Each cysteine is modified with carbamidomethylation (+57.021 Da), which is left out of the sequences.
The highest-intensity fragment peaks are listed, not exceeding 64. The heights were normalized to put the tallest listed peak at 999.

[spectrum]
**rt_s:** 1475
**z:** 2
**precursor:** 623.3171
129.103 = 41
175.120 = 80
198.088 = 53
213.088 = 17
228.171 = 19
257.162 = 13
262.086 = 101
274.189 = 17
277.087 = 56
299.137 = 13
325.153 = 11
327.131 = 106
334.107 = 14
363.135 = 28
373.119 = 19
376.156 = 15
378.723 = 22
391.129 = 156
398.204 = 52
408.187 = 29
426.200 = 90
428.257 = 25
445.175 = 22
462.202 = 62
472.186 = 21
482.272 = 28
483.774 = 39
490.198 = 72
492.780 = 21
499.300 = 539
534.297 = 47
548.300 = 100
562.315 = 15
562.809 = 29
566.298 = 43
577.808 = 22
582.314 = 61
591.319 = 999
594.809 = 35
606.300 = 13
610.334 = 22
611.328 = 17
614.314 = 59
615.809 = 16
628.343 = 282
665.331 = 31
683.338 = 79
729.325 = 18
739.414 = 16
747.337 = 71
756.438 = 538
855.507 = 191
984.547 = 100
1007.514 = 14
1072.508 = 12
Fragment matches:
ion	m/z
prec-CH4SO++	591.32
y4	499.30
y6	756.44
y5	628.34
y7	855.51
b4	391.13
b4-CH4SO	327.13
b3	262.09
y8	984.55
b5-CH4SO	426.20
y1	175.12
b7-CH4SO	683.34
b5	490.20
b7	747.34
a5	462.20
prec-H2O++	614.31
M(+15.99)E internal	277.09
b3-CH4SO	198.09
y9-CH4SO++	534.30
y9++	566.30
y8-H2O++	483.77
y10++	594.81
y10-CH4SO++	562.81
a4	363.14
y4-NH3	482.27
y7++	428.26
y6++	378.72
y5-H2O	610.33
y8++	492.78
b5-H2O	472.19
b4-H2O	373.12
VK internal	228.17
b7-H2O	729.33
y2	274.19
y6-NH3	739.41
M(+15.99)EV internal	376.16
b10-CH4SO	1007.51
GM(+15.99)E internal	334.11
y2-NH3	257.16
Rank 1: GGM(+15.99)EVKEPQVR (confidence 0.99)
PTMs: oxidation on M3 | Precursor mass error: +1.1 ppm | Source protein: Diphthine methyltransferase (DPH7, Q9BTV6) | Location: 52-62

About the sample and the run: The biological material was derived from Homo sapiens. Cleavage enzyme: trypsin. The fragments were produced by HCD.